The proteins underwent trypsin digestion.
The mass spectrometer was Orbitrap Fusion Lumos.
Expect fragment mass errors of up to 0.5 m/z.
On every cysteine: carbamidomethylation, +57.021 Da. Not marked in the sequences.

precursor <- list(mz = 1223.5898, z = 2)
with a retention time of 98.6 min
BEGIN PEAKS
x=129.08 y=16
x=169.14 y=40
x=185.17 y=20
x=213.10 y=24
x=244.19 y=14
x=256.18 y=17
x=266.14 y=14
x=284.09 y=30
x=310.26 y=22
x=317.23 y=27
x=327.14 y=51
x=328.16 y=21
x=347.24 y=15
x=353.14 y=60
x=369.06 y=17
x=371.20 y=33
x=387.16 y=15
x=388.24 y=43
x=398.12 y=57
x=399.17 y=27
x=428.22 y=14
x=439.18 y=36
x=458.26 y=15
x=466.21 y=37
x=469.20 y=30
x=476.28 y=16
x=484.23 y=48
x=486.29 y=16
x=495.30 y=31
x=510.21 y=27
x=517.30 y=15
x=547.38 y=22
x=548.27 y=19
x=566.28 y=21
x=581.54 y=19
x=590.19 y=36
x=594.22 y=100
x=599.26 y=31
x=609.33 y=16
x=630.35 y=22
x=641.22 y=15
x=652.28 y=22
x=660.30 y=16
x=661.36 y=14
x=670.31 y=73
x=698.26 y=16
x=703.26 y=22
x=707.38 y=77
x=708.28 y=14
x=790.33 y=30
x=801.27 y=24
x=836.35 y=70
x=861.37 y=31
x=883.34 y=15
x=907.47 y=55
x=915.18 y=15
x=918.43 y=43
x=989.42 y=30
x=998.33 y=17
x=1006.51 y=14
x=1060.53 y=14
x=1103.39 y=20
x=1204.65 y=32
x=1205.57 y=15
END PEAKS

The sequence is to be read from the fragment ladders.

The precursor has m/z 1223.5898 and charge 2+, which gives a neutral mass of 2445.165 Da.

y ions in order from the C-terminus, measured from water plus a proton (19.018):
y(n) 347.24: +328.22 = a gap, not read here
y(n) 476.28: +129.04 = E
y(n) 590.19: +113.91 = N
y(n) 703.26: +113.07 = L/I
y(n) 790.33: +87.07 = S
y(n) 861.37: +71.04 = A
y(n) 918.43: +57.06 = G
y(n) 989.42: +70.99 = A
y(n) 1103.39: +113.97 = N
y(n) 1204.65: +101.26 = T
Last y -> MH+ (whole peptide): 1241.52 = a gap, not read here

Reading from the N-terminal end, the b series starts at a proton (1.007):
b2 213.10: +212.09 = a gap that could be D + P, or L/I + V
b3 284.09: +70.99 = A
b4 371.20: +87.11 = S
b5 484.23: +113.03 = L/I
b6 599.26: +115.03 = D
b7 670.31: +71.05 = A
b8 801.27: +130.96 = M

Joining the ladders at b 801.27 and y 1204.65: 441.26 = a gap, not read here

The steps fix <gap 212.09>ASLDAM<gap 441.26>TNAGASLNE<gap 328.22>, where a mass stands for residues that they leave open. Leu and Ile weigh the same, so both are written L.

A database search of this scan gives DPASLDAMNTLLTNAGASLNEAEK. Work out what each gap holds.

The gap of 212.09 is DP, calculated 212.080.
The gap of 441.26 is NTLL, calculated 441.259.
The gap of 328.22 is AEK, calculated 328.175.
The whole peptide comes to 2445.169 Da, against 2445.165 measured.

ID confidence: 0.99
Assigned peaks:
y1-H2O: 129.08
a2: 185.17
b2: 213.10
a3: 256.18
b3-H2O: 266.14
b3: 284.09
y3: 347.24
b4-H2O: 353.14
b4: 371.20
b5-H2O: 466.21
y4: 476.28
b5: 484.23
y5: 590.19
b6: 599.26
b7-H2O: 652.28
b7: 670.31
y6: 703.26
y7: 790.33
b8: 801.27
y8: 861.37
y9: 918.43
y10: 989.42
b10-H2O: 998.33
y11: 1103.39
y12: 1204.65
y12 13C: 1205.57